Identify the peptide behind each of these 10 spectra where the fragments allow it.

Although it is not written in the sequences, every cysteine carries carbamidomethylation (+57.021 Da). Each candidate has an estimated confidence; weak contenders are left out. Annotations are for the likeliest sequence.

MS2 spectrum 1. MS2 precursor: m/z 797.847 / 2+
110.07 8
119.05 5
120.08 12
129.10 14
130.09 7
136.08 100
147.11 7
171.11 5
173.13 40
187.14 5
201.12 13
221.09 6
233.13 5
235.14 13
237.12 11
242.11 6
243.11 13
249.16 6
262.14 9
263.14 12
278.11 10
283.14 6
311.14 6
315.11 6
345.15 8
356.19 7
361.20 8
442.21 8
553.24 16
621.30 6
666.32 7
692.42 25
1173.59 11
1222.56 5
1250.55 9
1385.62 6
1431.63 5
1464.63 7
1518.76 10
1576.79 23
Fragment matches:
y2+ +YY	345.15
y11+	1431.63
b10+	1250.55
b2-H2O+	243.11
a2+	233.13
a10+	1222.56
int(PGC)	315.11
Imm-Y	136.08
Peptide: YPGCWLDKETYY [tentative]

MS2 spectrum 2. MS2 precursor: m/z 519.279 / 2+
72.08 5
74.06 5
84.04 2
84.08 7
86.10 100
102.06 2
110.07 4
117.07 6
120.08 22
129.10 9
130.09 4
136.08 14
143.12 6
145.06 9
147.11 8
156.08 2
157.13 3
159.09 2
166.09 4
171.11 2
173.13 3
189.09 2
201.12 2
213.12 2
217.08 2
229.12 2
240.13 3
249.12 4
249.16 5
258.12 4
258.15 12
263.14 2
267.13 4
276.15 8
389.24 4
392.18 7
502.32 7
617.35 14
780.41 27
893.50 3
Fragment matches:
y1+ +K	147.11
y2+ +E	276.15
y3+ +L	389.24
y4+ +L	502.32
y5+ +D	617.35
y6+ +Y	780.41
y7+ +L	893.50
b2+ +SG	145.06
b3+ +L	258.15
y1-H2O+	129.10
y1-NH3+	130.09
b3-H2O+	240.13
a2+	117.07
int(GL-CO)	143.12
int(GL)	171.11
int(DL-CO)	201.12
int(DL)	229.12
int(LYD)	392.18
Imm-E-H2O	84.04
Imm-K-NH3	84.08
Imm-L/I	86.10
Imm-E	102.06
Imm-Y	136.08
Peptide: SGLYDLLEK [confident]
Monoisotopic mass: 1036.5441 Da
Order not shown by the fragments: S1-G2

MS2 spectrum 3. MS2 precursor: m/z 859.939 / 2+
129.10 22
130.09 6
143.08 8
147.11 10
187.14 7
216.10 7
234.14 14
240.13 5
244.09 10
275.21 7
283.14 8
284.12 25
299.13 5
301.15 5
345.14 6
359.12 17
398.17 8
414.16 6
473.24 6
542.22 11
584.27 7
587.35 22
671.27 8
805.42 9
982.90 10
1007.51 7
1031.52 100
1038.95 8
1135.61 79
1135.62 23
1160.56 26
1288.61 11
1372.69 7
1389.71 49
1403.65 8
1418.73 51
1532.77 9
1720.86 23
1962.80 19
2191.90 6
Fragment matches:
y1+ +K	147.11
y2+ +S	234.14
y10+	1135.61
y13+ +PAD	1418.73
y14+ +N	1532.77
b3+ +VSN	301.15
b6+ +PAD	584.27
y1-H2O+	129.10
y1-NH3+	130.09
b3-H2O+	283.14
b3-NH3+	284.12
int(SNP)	299.13
int(NPAD)	398.17
Peptide: VSNPADPSSDRFVLSK [fairly confident]
Monoisotopic mass: 1717.8635 Da
Order not shown by the fragments: V1-S2, P4-D6, P7-L14

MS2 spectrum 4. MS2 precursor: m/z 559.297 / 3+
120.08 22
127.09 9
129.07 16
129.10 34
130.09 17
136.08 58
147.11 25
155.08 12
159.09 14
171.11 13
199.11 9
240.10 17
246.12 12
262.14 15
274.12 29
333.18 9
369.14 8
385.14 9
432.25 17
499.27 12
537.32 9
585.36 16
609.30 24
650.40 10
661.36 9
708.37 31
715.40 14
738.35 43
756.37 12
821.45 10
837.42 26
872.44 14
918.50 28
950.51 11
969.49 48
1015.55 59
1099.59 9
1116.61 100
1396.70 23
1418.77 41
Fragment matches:
y1+ +K	147.11
y5+	609.30
y6+ +V	708.37
y7+ +L	821.45
y13+	1418.77
b7+	756.37
y1-H2O+	129.10
y1-NH3+	130.09
b2-H2O+	240.10
b7-H2O+	738.35
b8-H2O+	837.42
b9-H2O+	950.51
Imm-Y	136.08
Peptide: EQGGRLDVLVNNAYK [fairly confident]
Monoisotopic mass: 1674.8689 Da
Order not shown by the fragments: E1-Q2, G3-D7, N11-Y14

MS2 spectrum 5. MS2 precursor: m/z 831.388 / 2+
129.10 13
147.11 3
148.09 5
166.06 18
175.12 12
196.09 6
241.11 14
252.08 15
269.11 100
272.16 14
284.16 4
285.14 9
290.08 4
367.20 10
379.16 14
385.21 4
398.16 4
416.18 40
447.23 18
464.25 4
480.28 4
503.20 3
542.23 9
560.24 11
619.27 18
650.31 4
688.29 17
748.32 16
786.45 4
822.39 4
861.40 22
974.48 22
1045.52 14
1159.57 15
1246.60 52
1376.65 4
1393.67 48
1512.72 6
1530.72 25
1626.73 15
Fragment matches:
y1+ +R	175.12
y4+ +NTG	447.23
y6+ +GD	619.27
y7+ +E	748.32
y8+ +L	861.40
y9+ +L	974.48
y10+ +A	1045.52
y11+ +N	1159.57
y12+ +S	1246.60
y13+ +F	1393.67
y14+ +H	1530.72
b2+ +MH	269.11
b3+ +F	416.18
b4+ +S	503.20
b6+ +NA	688.29
y13-NH3+	1376.65
y14-H2O+	1512.72
b3-H2O+	398.16
a2+	241.11
precursor-H2O++	822.39
int(HF)	285.14
Peptide: MHFSNALLEGDNTGR [confident]
Monoisotopic mass: 1660.7628 Da
Order not shown by the fragments: G10-D11, N12-G14

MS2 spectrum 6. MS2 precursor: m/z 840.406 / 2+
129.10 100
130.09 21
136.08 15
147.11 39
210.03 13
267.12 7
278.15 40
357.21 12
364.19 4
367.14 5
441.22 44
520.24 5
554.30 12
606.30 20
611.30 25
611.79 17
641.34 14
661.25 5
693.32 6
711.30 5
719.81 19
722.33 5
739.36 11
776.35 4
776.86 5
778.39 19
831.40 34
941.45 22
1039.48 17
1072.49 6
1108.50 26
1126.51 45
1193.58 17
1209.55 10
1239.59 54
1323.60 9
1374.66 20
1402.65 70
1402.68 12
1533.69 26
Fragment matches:
y1+ +K	147.11
y2+ +M	278.15
y3+ +Y	441.22
y4+ +L	554.30
y5+ +S	641.34
y6+ +H	778.39
y7+ +Y	941.45
y8+ +M	1072.49
y9+ +H	1209.55
y10+ +N	1323.60
y11++ +D	719.81
y12++ +I	776.35
b3+ +KID	357.21
b6+ +NHM	739.36
b8+ +YH	1039.48
b8++	520.24
b9+ +S	1126.51
b10+ +L	1239.59
b11+ +Y	1402.65
b12+ +M	1533.69
y1-H2O+	129.10
y1-NH3+	130.09
y11-NH3++	711.30
b6-NH3+	722.33
b9-H2O+	1108.50
b10-H2O++	611.30
b10-NH3++	611.79
b11-NH3++	693.32
a11+	1374.66
precursor-H2O++	831.40
int(SLY)	364.19
int(DNH)	367.14
Imm-Y	136.08
y12++ isotope	776.86
Peptide: KIDNHMYHSLYMK [confident]
Monoisotopic mass: 1678.7960 Da
Order not shown by the fragments: none

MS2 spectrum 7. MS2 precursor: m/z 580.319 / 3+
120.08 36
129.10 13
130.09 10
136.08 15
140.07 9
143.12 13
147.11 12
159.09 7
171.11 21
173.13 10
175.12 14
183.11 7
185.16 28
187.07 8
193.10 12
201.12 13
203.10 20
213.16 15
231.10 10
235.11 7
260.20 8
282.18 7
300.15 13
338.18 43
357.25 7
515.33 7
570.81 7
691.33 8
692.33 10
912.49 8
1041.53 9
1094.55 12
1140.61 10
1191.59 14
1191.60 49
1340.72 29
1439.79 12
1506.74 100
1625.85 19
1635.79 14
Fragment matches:
y1+ +K	147.11
y2+ +L	260.20
y7+	912.49
y8+ +E	1041.53
y9+ +V	1140.61
y9++	570.81
y11+ +SI	1340.72
y12+ +V	1439.79
y14+ +GE	1625.85
b2+ +LG	171.11
b3+ +E	300.15
y1-H2O+	129.10
y1-NH3+	130.09
a2+	143.12
Peptide: LGEVSIVEHCLELLK [confident]
Monoisotopic mass: 1737.9335 Da
Order not shown by the fragments: S5-I6, H9-L13

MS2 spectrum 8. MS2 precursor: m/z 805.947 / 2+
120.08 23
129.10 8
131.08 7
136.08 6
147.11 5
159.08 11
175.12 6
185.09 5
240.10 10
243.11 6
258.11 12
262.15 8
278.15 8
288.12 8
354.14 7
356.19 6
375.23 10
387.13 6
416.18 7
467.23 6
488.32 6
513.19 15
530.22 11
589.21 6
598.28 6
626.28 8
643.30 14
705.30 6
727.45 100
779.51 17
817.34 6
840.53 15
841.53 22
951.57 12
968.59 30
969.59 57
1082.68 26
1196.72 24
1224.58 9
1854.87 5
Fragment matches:
y1+ +R	175.12
y2+ +S	262.15
y3+ +L	375.23
y4+ +L	488.32
y7+ +PAA	727.45
y8+ +L	840.53
y9+ +Q	968.59
b2+ +SA	159.08
b3+ +E	288.12
b4+ +Q	416.18
b5+ +N	530.22
b6+ +I	643.30
b5-NH3+	513.19
b6-NH3+	626.28
a2+	131.08
int(EQ-H2O)	240.10
int(QN)	243.11
int(EQ)	258.11
int(QNI)	356.19
Peptide: SAEQNIQLPAALLSR [confident]
Monoisotopic mass: 1609.8788 Da
Order not shown by the fragments: S1-A2, P9-A11

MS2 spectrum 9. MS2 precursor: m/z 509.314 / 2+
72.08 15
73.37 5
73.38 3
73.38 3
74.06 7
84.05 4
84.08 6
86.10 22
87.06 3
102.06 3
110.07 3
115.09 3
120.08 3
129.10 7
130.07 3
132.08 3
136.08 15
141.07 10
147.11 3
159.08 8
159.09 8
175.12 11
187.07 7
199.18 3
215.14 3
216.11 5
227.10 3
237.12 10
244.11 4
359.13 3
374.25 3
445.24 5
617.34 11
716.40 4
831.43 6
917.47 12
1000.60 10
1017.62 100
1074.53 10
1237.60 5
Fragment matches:
y1+ +R	175.12
precursor+	1017.62
Imm-V	72.08
Imm-E-H2O	84.05
Imm-L/I	86.10
Imm-E	102.06
Imm-F	120.08
Peptide: RLVVFVER [tentative]

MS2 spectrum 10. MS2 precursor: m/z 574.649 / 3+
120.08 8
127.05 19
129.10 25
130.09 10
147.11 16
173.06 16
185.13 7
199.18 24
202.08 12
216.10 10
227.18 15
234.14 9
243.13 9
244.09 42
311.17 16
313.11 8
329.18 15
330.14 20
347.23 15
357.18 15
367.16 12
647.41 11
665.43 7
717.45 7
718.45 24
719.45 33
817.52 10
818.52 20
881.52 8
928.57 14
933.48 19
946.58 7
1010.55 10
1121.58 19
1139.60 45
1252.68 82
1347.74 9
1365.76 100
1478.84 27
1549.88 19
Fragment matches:
y1+ +K	147.11
y5+	665.43
y8+ +ETD	1010.55
y9+ +E	1139.60
y10+ +L	1252.68
y11+ +I	1365.76
y12+ +L	1478.84
y13+ +A	1549.88
b2+ +GD	173.06
b3+ +A	244.09
b4+ +L	357.18
y1-H2O+	129.10
y1-NH3+	130.09
y9-H2O+	1121.58
y11-H2O+	1347.74
a3+	216.10
a4+	329.18
int(AL)	185.13
int(LI-CO)	199.18
int(LI)	227.18
int(LE)	243.13
Peptide: GDALILEETDKVYKK [confident]
Monoisotopic mass: 1720.9247 Da
Order not shown by the fragments: G1-D2, E8-D10, K11-K14

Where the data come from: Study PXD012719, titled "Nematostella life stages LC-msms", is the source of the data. The sample comes from Nematostella vectensis. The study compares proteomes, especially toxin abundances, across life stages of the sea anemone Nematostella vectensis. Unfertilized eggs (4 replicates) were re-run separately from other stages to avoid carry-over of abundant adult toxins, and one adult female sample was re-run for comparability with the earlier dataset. The protease used was trypsin. What were the spectra measured on? Q Exactive. Processing: isotope clusters collapsed and converted to charge 1; other peaks left as measured.